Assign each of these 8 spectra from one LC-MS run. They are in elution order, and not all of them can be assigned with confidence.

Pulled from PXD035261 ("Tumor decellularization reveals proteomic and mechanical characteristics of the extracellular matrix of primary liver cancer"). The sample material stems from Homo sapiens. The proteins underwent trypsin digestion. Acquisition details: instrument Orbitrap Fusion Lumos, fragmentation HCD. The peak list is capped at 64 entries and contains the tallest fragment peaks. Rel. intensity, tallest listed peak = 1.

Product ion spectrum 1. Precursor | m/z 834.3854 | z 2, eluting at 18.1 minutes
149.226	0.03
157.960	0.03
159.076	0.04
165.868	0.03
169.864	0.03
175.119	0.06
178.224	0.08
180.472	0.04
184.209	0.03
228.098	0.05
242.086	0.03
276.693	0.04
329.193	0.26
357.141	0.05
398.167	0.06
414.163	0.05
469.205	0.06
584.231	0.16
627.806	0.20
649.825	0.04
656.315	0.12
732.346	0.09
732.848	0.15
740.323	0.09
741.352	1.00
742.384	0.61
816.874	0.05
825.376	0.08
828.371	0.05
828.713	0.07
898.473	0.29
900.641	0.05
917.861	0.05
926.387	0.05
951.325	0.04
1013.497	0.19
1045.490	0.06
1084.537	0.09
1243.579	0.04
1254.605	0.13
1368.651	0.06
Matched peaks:
| m/z | ion |
|---|---|
| 741.352 | y16^2 |
| 742.384 | y7 |
| 898.473 | y9 |
| 329.193 | y3 |
| 627.806 | y13^2 |
| 1013.497 | y10 |
| 584.231 | b7 |
| 732.848 | y16-H2O^2 13C |
| 1254.605 | y13 |
| 656.315 | y14^2 |
| 732.346 | y16-H2O^2 |
| 1084.537 | y11 |
| 825.376 | precursor-H2O^2 |
| 469.205 | P[Oxidation]GGP[Oxidation]GA internal |
| 1368.651 | y15 |
| 175.119 | y1 |
| 398.167 | P[Oxidation]GGP[Oxidation]G internal |
| 228.098 | P[Oxidation]GG internal |
| 414.163 | b5 |
| 357.141 | b4 |
| 926.387 | b11 |
| 159.076 | a2 |
Candidate: GEP[Oxidation]GGP[Oxidation]GADGVP[Oxidation]GKDGPR
Confidence in the match: 0.75
Close rivals: something else, probability 0.25
Measured neutral mass: 1666.756 Da

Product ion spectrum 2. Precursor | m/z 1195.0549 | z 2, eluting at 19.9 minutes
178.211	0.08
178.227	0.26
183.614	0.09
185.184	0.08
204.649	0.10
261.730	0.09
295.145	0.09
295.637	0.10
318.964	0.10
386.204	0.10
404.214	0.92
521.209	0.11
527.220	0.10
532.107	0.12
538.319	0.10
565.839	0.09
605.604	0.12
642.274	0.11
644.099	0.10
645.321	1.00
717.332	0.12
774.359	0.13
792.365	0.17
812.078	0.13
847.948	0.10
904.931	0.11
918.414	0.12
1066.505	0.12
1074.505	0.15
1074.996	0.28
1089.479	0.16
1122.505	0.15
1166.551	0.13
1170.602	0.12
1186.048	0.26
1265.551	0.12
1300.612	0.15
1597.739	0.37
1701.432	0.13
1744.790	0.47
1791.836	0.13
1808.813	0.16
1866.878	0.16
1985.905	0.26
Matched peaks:
| m/z | ion |
|---|---|
| 645.321 | y7 |
| 404.214 | y4 |
| 1744.790 | b20 |
| 1597.739 | y17 |
| 1985.905 | b23 |
| 1186.048 | precursor-H2O^2 |
| 792.365 | b10 |
| 1808.813 | y20 |
| 1089.479 | y12 |
| 1074.505 | y24^2 |
| 1300.612 | b15 |
| 774.359 | y8 |
| 1166.551 | y26^2 |
| 1791.836 | y20-NH3 |
| 717.332 | b9-H2O |
| 918.414 | y10 |
| 904.931 | y20^2 |
| 386.204 | y4-H2O |
Candidate: GPSGPQGPGGP[Oxidation]P[Oxidation]GPKGNSGEP[Oxidation]GAP[Oxidation]GSK
Confidence in the match: 0.20
Close rivals: GPSGPQGPGGPP[Oxidation]GP[Oxidation]KGNSGEP[Oxidation]GAP[Oxidation]GSK, probability 0.20; something else, probability 0.60
The fragments leave the site open.
Measured neutral mass: 2388.095 Da

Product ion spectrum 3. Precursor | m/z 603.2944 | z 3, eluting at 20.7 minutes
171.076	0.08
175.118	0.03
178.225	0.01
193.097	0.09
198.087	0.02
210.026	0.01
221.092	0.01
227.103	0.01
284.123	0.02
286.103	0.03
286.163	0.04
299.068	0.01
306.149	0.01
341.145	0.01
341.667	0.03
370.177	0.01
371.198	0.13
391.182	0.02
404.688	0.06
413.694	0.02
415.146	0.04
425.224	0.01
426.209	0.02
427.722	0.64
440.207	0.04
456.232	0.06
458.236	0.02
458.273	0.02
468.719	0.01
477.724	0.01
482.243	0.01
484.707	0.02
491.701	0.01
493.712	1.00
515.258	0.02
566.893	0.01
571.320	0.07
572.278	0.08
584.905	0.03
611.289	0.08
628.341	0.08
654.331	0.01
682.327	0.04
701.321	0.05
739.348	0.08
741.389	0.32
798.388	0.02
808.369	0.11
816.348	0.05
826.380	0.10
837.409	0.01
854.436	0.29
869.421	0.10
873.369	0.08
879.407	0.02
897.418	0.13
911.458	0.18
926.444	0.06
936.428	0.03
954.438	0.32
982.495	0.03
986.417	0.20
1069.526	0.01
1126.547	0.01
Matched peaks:
| m/z | ion |
|---|---|
| 427.722 | y8^2 |
| 741.389 | y7 |
| 954.438 | b11 |
| 854.436 | y8 |
| 911.458 | y9 |
| 897.418 | b10 |
| 371.198 | y7^2 |
| 808.369 | b9-H2O |
| 869.421 | a10 |
| 826.380 | b9 |
| 611.289 | b6 |
| 628.341 | y6 |
| 171.076 | GP[Oxidation] internal |
| 739.348 | b8 |
| 571.320 | y5 |
| 456.232 | y9^2 |
| 404.688 | b9-H2O^2 |
| 926.444 | a11 |
| 682.327 | b7 |
| 440.207 | b10-H2O^2 |
| 286.163 | y5^2 |
| 982.495 | y10 |
| 175.118 | y1 |
| 936.428 | b11-H2O |
| 341.667 | b7^2 |
| 413.694 | b9^2 |
| 284.123 | GP[Oxidation]P[Oxidation] internal |
| 798.388 | a9 |
| 458.273 | y4 |
| 879.407 | b10-H2O |
| 227.103 | P[Oxidation]P[Oxidation] internal |
| 370.177 | b8^2 |
| 425.224 | b4 |
| 477.724 | b11^2 |
| 1126.547 | y12 |
| 482.243 | b5 |
| 468.719 | b11-H2O^2 |
| 1069.526 | y11 |
| 341.145 | GP[Oxidation]P[Oxidation]G internal |
| 654.331 | a7 |
| 837.409 | y8-NH3 |
| 306.149 | b6^2 |
Candidate: RGPNGEAGSAGP[Oxidation]P[Oxidation]GP[Oxidation]P[Oxidation]GLR
Confidence in the match: 0.75
Close rivals: something else, probability 0.25
Measured neutral mass: 1806.861 Da

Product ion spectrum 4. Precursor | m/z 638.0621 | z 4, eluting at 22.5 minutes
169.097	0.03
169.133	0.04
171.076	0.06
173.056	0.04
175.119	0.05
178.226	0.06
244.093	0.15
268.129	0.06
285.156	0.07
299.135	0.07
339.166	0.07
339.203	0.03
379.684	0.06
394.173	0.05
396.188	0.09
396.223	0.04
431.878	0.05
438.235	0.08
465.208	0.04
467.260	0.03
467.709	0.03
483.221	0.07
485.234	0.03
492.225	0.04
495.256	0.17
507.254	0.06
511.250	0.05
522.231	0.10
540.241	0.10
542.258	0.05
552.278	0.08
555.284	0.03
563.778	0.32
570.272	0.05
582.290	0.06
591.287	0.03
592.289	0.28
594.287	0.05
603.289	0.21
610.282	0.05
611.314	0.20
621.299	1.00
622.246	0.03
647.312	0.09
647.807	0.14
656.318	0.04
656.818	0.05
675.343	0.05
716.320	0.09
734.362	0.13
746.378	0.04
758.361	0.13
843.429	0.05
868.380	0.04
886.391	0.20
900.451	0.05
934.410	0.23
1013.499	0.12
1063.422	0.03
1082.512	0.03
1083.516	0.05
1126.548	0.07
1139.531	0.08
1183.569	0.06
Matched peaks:
| m/z | ion |
|---|---|
| 563.778 | y11^2 |
| 592.289 | y12^2 |
| 886.391 | b10 |
| 647.807 | y13-NH3^2 |
| 734.362 | y15^2 |
| 1013.499 | y10 |
| 716.320 | b8 |
| 647.312 | y13-H2O^2 |
| 396.188 | P[Oxidation]GPAG internal |
| 1139.531 | b13 |
| 339.166 | P[Oxidation]GPA internal |
| 1126.548 | y11 |
| 483.221 | b11-H2O^2 |
| 299.135 | QGP[Oxidation] internal |
| 285.156 | GVQ internal |
| 507.254 | y10^2 |
| 268.129 | P[Oxidation]GP internal |
| 1183.569 | y12 |
| 656.818 | y13^2 13C |
| 675.343 | y6 |
| 900.451 | y9 |
| 843.429 | y8 |
| 175.119 | y1 |
| 570.272 | b13^2 |
| 746.378 | y7 |
| 492.225 | b11^2 |
| 173.056 | b2 |
| 868.380 | b10-H2O |
| 656.318 | y13^2 |
| 1082.512 | b12 |
| 555.284 | y17^3 |
Candidate: GDTGAKGEP[Oxidation]GPVGVQGP[Oxidation]P[Oxidation]GPAGEEGKR
Confidence in the match: 0.75
Close rivals: something else, probability 0.25
Measured neutral mass: 2548.219 Da

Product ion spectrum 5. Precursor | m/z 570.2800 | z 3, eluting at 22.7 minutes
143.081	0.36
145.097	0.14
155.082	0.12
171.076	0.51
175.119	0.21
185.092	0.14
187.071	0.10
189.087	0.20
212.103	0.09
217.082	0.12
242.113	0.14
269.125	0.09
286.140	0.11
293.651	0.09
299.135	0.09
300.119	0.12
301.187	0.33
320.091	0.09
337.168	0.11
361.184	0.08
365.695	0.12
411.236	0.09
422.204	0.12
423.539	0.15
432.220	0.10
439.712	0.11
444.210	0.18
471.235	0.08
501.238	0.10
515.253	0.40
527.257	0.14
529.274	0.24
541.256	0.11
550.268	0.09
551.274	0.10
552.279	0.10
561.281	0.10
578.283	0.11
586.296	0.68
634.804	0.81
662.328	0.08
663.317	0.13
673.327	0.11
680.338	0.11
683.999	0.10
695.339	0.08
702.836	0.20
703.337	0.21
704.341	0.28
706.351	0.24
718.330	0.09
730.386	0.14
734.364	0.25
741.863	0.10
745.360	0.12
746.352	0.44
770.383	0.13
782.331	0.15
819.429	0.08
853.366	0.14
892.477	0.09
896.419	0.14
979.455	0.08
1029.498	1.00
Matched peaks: no assignments
Candidate: no peptide assigned
Measured neutral mass: 1707.818 Da

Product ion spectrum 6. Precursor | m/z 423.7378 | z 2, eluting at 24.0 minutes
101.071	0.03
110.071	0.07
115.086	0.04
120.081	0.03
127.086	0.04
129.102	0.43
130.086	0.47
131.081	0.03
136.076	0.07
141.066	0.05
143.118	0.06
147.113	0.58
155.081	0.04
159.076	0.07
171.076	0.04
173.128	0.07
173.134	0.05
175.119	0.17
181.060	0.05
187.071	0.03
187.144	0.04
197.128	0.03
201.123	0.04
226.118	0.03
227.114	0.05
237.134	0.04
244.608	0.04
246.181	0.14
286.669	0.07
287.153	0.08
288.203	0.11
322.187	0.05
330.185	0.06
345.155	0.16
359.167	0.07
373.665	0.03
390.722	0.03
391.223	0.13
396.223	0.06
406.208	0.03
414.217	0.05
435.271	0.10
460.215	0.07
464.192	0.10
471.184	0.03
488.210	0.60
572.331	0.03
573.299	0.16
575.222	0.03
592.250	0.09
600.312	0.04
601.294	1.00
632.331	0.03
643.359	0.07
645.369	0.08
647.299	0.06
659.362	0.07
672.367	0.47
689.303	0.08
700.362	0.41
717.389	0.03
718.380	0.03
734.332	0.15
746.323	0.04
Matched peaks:
| m/z | ion |
|---|---|
| 601.294 | b5 |
| 488.210 | b4 |
| 147.113 | y1 |
| 672.367 | a6 |
| 130.086 | y1-NH3 |
| 129.102 | y1-H2O |
| 700.362 | b6 |
| 573.299 | a5 |
| 246.181 | y2 |
| 359.167 | b3 |
| 460.215 | a4 |
| 227.114 | b2-NH3 |
| 244.608 | b4^2 |
| 471.184 | b4-NH3 |
Candidate: SRDELVK
Confidence in the match: 0.85
Close rivals: something else, probability 0.15
Measured neutral mass: 845.461 Da

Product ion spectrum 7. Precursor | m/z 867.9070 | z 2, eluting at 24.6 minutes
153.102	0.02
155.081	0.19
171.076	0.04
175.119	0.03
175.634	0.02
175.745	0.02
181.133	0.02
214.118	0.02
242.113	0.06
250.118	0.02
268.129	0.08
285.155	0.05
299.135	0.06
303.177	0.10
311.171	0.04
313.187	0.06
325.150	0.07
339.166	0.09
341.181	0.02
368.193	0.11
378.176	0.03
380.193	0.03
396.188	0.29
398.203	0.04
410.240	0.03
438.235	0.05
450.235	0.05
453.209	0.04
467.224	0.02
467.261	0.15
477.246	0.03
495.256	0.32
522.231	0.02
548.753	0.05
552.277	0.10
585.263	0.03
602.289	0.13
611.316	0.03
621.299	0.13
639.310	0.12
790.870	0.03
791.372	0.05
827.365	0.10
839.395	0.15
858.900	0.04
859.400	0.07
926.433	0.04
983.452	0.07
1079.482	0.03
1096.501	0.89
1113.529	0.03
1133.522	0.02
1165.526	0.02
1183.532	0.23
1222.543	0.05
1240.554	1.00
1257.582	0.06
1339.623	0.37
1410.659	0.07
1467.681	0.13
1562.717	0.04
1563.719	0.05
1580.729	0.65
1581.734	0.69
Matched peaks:
| m/z | ion |
|---|---|
| 1581.734 | y18 13C |
| 1580.729 | y18 |
| 396.188 | P[Oxidation]GPAG internal |
| 155.081 | b2 |
| 839.395 | y19^2 |
| 1467.681 | y17 |
| 339.166 | P[Oxidation]GPA internal |
| 268.129 | b3 |
| 859.400 | precursor-H2O^2 13C |
| 1410.659 | y16 |
| 325.150 | b4 |
| 242.113 | SGP internal |
| 791.372 | y18^2 13C |
| 1563.719 | y18-H2O 13C |
| 398.203 | PAGAT internal |
| 1562.717 | y18-H2O |
| 858.900 | precursor-H2O^2 |
| 790.870 | y18^2 |
| 477.246 | y11^2 |
| 175.119 | y1 |
| 467.224 | P[Oxidation]GPAGA internal |
| 250.118 | b3-H2O |
Candidate: GPP[Oxidation]GP[Oxidation]P[Oxidation]GSSGPP[Oxidation]GPAGATGR
Confidence in the match: 0.20
Close rivals: GPP[Oxidation]GPP[Oxidation]GSSGP[Oxidation]P[Oxidation]GPAGATGR, probability 0.05; GPP[Oxidation]GPP[Oxidation]GSSGPP[Oxidation]GP[Oxidation]AGATGR, probability 0.05; something else, probability 0.70
The fragments leave the site open.
Measured neutral mass: 1733.799 Da

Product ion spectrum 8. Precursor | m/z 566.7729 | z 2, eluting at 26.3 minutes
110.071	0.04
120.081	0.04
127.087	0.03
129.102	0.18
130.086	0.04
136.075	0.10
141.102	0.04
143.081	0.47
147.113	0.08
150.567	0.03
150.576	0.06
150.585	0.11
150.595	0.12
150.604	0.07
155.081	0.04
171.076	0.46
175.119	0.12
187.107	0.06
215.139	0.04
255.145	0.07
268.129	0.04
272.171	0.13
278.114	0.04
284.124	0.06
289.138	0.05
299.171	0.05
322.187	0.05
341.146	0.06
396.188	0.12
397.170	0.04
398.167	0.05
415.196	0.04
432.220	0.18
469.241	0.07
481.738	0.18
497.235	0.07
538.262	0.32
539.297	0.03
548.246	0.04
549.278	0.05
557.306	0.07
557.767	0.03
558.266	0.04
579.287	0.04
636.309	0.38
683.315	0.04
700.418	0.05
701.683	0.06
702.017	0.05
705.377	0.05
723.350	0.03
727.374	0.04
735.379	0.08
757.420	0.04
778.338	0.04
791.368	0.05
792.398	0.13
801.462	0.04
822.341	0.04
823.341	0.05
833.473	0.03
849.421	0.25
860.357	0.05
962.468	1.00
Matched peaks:
| m/z | ion |
|---|---|
| 962.468 | y10 |
| 143.081 | a2 |
| 171.076 | b2 |
| 636.309 | y6 |
| 538.262 | y11^2 |
| 849.421 | y9 |
| 432.220 | y4 |
| 481.738 | y10^2 |
| 792.398 | y8 |
| 175.119 | y1 |
| 735.379 | y7 |
| 497.235 | b6 |
| 469.241 | a6 |
| 284.124 | b3 |
| 341.146 | b4 |
| 398.167 | b5 |
| 683.315 | b8-H2O |
| 120.081 | Imm-F |
| 415.196 | y4-NH3 |
| 579.287 | y5 |
| 558.266 | precursor-H2O^2 13C |
| 557.767 | precursor-H2O^2 |
Candidate: GP[Oxidation]P[Oxidation]GGVGFP[Oxidation]GSR
Confidence in the match: 0.75
Close rivals: something else, probability 0.25
Measured neutral mass: 1131.531 Da